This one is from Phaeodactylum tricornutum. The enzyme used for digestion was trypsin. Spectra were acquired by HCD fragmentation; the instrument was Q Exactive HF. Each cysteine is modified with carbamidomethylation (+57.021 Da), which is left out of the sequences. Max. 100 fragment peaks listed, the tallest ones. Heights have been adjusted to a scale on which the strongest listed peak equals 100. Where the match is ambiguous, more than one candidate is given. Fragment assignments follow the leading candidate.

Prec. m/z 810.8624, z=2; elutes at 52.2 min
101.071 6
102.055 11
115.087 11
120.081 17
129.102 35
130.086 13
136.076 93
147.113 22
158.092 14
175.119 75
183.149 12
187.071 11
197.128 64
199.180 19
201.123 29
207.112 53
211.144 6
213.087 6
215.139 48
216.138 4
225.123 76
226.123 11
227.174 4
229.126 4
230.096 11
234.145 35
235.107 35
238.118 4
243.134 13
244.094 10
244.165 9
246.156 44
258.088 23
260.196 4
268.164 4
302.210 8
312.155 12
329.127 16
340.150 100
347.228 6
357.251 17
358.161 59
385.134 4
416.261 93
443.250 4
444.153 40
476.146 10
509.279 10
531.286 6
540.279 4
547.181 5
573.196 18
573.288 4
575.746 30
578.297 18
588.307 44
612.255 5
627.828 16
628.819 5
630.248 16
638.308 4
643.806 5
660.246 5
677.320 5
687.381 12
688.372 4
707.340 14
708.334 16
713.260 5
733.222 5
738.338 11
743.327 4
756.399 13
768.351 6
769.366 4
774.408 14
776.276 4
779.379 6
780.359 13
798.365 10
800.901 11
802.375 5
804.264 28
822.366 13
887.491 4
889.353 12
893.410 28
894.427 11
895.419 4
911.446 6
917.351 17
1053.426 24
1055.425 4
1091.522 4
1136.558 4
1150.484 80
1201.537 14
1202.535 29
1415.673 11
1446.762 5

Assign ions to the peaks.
[(340.150, "b3-H2O"), (1150.484, "y10"), (225.123, "b2-H2O"), (358.161, "b3"), (215.139, "a2"), (444.153, "int. PCAD"), (129.102, "y1-H2O"), (234.145, "y2"), (575.746, "y10²⁺"), (893.410, "y8"), (1053.426, "y9"), (147.113, "y1"), (573.196, "int. PCADE"), (578.297, "y5"), (329.127, "int. PCA"), (707.340, "y6"), (130.086, "y1-NH3"), (243.134, "b2"), (822.366, "y7"), (102.055, "a1"), (476.146, "int. CADE"), (347.228, "y3"), (216.138, "y2-H2O")]

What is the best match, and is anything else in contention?
ELDLPCADECAISK
Confidence: secure

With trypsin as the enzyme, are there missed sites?
Missed cleavages: none.